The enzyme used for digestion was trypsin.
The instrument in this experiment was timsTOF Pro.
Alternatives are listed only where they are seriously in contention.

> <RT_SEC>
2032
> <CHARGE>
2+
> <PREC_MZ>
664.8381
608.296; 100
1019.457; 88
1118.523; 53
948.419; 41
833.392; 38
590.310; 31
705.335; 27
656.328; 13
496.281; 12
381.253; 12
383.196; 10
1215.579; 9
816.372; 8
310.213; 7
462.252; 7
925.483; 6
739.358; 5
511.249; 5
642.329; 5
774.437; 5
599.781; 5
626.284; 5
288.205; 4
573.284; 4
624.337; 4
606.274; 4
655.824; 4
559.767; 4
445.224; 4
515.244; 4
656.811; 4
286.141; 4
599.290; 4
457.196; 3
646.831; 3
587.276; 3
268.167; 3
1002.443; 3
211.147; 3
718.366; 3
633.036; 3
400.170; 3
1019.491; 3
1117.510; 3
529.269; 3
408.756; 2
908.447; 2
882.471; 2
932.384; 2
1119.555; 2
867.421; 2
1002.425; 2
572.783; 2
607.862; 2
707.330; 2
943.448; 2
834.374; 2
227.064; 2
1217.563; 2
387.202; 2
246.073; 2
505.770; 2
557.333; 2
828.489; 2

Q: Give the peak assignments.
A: 211.147 (b2), 268.167 (int(PVA)), 286.141 (int(VAD)), 288.205 (y2), 310.213 (b3), 381.253 (b4), 445.224 (y3-NH3), 462.252 (y3), 496.281 (b5), 511.249 (int(PVADQ)), 559.767 (y9^2+), 573.284 (y4-NH3), 590.310 (y4), 599.290 (y10-H2O^2+), 599.781 (y10-NH3^2+), 608.296 (y10^2+), 624.337 (b6), 655.824 (p-H2O^2+), 656.328 (p-NH3^2+), 705.335 (y5), 739.358 (b7), 816.372 (y6-NH3), 833.392 (y6), 867.421 (b8), 948.419 (y7), 1002.425 (y8-NH3), 1019.457 (y8), 1118.523 (y9), 1215.579 (y10)

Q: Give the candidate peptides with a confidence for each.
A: {"LPVADQDQC(+71.04)IR": "99%"}

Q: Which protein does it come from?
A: Haptoglobin (HP, P00738), residues 301 to 311.

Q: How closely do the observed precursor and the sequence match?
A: Calculated m/z 664.8350 implies an error of +4.7 ppm.